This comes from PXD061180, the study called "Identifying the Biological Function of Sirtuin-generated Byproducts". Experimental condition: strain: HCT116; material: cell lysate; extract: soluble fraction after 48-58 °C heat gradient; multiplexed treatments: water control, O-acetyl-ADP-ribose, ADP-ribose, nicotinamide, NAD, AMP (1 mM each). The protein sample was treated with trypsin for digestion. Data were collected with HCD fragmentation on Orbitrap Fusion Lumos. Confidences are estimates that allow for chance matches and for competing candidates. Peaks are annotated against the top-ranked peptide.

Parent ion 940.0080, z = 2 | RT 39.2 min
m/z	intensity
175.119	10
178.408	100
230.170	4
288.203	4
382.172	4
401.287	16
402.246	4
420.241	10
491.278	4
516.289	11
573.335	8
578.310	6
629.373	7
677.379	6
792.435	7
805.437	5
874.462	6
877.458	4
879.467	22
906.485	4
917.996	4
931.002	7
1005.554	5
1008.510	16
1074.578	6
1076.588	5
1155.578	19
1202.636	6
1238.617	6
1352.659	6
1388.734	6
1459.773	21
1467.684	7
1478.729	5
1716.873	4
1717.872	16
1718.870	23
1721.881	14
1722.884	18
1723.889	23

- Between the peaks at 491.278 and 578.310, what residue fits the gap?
  Between the peaks lies a gap of 87.032, matching serine (S), for which the residue mass is 87.032.

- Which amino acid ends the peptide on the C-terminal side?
  R (arginine).

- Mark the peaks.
  175.119: y1 +R, 288.203: y2 +L, 401.287: y3 +L, 573.335: y5 +GD, 874.462: y8 +ATE, 1074.578: y10 +TV, 1202.636: y11 +Q, 1388.734: y13 +SV, 1459.773: y14 +A, 420.241: b1 +[+304.2071]-D, 491.278: b2 +A, 578.310: b3 +S, 677.379: b4 +V, 805.437: b5 +Q, 906.485: b6 +T, 1005.554: b7 +V, 1076.588: b8 +A, 1478.729: b12, 931.002: p-H2O 2+

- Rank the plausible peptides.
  {"[+304.2071]-DASVQTVATEGDLLR": "very high, 99%"}

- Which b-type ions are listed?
  b1, b2, b3, b4, b5, b6, b7, b8 and b12.

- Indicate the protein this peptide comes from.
  CDK5 regulatory subunit-associated protein 2 (CDK5RAP2, Q96SN8), residues 870 to 884.

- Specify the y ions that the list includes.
  y1, y2, y3, y5, y8, y10, y11, y13 and y14.

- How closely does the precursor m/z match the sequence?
  The mass error is -0.2 ppm, as the calculated m/z is 940.0082.